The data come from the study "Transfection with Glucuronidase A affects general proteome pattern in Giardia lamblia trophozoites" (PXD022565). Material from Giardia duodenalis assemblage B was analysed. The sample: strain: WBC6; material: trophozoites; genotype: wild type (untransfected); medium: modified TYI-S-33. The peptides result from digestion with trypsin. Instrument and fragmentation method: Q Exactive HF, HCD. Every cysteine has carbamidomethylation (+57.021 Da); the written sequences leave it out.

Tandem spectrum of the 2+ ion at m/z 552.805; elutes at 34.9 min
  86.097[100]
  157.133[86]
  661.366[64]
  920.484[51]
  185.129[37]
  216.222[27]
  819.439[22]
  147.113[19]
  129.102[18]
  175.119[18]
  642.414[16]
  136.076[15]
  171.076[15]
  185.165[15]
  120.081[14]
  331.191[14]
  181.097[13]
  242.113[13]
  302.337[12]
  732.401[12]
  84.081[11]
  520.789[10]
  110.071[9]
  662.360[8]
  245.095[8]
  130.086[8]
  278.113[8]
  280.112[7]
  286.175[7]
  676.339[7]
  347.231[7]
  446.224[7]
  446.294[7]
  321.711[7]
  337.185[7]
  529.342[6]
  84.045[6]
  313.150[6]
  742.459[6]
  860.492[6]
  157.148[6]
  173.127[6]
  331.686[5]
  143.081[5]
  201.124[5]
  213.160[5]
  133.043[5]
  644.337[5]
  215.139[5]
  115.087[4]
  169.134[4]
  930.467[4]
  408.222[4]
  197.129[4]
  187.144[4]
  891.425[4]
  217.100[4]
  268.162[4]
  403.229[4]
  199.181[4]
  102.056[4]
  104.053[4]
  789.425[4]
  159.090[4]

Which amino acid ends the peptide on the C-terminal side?
Arginine (R).

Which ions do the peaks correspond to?
  175.119 y1 +R
  661.366 y5
  331.191 y5 2+
  732.401 y6 +A
  819.439 y7 +S
  920.484 y8 +T
  185.129 b2 +AI
  286.175 b3 +T
  644.337 y5-NH3
  268.162 b3-H2O
  157.133 a2
  187.144 IT-CO internal
  197.129 IT-H2O internal
  215.139 IT internal
  84.045 imm E-H2O
  86.097 imm L/I
  102.056 imm E
  120.081 imm F

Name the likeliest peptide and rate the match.
AITSAPFLER
Chance of being right: 0.98
Competing matches: n/a

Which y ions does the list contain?
y1, y5, y6, y7 and y8.

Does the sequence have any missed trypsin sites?
None were missed.